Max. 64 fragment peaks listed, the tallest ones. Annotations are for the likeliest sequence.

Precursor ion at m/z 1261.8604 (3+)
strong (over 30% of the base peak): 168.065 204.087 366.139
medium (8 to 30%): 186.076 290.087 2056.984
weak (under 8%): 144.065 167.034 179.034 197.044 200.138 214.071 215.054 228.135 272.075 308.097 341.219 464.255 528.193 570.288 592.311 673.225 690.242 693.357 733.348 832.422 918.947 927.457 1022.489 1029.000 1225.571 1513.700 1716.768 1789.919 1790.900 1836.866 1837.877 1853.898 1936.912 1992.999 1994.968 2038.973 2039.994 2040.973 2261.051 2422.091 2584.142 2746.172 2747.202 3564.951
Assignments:
y4: 464.26
y5 +Q: 592.31
y6 +T: 693.36
y9 +SNQ: 1022.49
y13: 1513.70
b2 +NL: 228.14
b3 +I: 341.22
b5 +ND: 570.29
b6 +Y: 733.35
b7 +V: 832.42
a2: 200.14
HexNAc fragment: 144.07
HexNAc-2H2O: 168.07
HexNAc-H2O: 186.08
HexNAc: 204.09
NeuGc-H2O: 290.09
NeuGc: 308.10
HexHexNAc: 366.14
Hex2HexNAc: 528.19
Y0++: 927.46
Y1++: 1029.00
Y0: 1853.90
Y1: 2056.98
Y3: 2422.09
Y4: 2584.14
Putative peptide: NLINDYVSN[+1929.6719]QTQGM[+15.9949]IK 90%
Mods: an N-glycan of composition HexNAc4Hex5NeuGc1 on N9 and oxidation on M14
Elemental formula: C151H247N27O82S
Precursor error: -3.0 ppm
Bonds covered: 8 of 15

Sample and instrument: The biological source of the sample is Mus musculus. Conditions of this sample: genotype: wild type; material: platelet releasate; treatment: thrombin 0.5 U/ml; time: 5 min; sex: male. The digest was prepared with trypsin. Data were collected with HCD fragmentation on Q Exactive HF.